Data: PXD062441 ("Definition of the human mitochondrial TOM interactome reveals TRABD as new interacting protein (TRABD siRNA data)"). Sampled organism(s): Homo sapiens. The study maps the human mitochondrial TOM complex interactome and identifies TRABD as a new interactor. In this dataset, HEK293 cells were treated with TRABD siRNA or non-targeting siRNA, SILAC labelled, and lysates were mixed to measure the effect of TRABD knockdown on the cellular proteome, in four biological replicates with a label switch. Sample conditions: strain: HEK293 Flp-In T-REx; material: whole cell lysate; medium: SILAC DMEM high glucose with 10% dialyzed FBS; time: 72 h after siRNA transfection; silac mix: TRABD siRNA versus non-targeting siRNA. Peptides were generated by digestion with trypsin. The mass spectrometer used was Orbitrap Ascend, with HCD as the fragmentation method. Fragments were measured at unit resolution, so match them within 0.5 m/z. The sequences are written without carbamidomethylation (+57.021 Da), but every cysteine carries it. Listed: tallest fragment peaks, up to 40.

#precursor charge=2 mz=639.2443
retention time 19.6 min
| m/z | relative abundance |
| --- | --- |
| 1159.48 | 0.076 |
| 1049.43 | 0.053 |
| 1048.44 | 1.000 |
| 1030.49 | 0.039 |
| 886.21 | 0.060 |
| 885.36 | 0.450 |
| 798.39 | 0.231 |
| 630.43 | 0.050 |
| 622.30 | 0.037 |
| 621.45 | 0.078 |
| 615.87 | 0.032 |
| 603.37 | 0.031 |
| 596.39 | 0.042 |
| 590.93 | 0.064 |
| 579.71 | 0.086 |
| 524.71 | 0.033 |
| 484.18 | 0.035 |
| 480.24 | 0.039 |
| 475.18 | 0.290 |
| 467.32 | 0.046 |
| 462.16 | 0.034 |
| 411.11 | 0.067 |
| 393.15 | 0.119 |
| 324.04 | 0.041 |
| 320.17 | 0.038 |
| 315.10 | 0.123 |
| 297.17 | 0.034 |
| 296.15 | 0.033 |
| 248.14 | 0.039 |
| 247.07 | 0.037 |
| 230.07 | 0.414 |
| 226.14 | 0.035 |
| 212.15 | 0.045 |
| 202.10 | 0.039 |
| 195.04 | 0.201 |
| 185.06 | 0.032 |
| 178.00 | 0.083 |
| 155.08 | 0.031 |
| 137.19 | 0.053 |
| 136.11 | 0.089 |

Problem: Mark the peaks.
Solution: 155.08 y(1); 315.10 y(2); 475.18 y(3); 798.39 y(5); 885.36 y(6); 1048.44 y(7); 524.71 y(7)²⁺; 230.07 b(2); 393.15 b(3); 480.24 b(4); 297.17 y(2)-H2O; 1030.49 y(7)-H2O; 1159.48 y(8)-NH3; 579.71 y(8)-H2O²⁺; 212.15 b(2)-H2O; 462.16 b(4)-H2O; 202.10 a(2); 630.43 parent-H2O²⁺; 136.11 immonium Y; 886.21 y(6) M+1; 1049.43 y(7) M+1

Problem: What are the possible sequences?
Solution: TQYSCYCCK[Label:13C(6)15N(2)] 99%

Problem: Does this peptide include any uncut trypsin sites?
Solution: Zero missed sites.